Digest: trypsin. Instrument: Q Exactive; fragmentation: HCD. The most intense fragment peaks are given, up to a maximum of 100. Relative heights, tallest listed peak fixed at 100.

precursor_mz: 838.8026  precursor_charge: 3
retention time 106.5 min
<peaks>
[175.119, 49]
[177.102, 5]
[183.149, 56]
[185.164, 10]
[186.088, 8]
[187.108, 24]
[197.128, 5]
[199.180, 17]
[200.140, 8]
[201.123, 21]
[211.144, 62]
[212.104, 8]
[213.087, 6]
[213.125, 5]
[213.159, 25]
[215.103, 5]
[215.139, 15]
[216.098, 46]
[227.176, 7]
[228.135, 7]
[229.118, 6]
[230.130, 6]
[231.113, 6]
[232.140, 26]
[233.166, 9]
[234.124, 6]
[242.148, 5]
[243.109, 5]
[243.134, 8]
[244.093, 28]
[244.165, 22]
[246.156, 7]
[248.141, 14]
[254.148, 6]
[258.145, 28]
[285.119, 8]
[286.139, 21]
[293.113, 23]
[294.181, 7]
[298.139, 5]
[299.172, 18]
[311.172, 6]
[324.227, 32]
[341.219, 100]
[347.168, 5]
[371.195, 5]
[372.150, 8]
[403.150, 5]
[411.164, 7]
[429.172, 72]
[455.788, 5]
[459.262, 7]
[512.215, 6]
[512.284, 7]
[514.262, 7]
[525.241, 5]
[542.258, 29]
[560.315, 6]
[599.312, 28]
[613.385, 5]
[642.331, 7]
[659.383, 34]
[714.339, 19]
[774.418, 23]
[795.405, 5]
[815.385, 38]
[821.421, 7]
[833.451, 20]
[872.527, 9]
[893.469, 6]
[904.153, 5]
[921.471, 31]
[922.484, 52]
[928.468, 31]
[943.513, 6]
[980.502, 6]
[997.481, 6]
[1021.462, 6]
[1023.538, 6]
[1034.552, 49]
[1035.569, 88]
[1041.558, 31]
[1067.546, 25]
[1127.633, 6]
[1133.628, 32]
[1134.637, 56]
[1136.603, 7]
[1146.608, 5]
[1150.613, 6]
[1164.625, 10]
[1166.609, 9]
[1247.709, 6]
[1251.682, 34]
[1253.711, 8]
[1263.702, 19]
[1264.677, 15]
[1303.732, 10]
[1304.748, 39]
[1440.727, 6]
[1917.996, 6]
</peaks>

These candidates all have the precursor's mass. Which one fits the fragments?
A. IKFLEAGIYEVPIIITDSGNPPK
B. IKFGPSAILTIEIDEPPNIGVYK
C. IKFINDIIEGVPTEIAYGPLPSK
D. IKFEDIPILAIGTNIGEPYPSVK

The peptide is IKFLEAGIYEVPIIITDSGNPPK (A).

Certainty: very high, 99%
Fragment assignments: 244.165 (y_2), 341.219 (y_3), 228.135 (y_4++), 512.284 (y_5), 599.312 (y_6), 714.339 (y_7), 815.385 (y_8), 928.468 (y_9), 1041.558 (y_10), 1251.682 (y_12), 872.527 (b_8), 1035.569 (b_9), 1164.625 (b_10), 1263.702 (b_11), 1023.538 (y_10-H2O), 1146.608 (b_10-H2O), 242.148 (internal AGI), 324.227 (internal PII)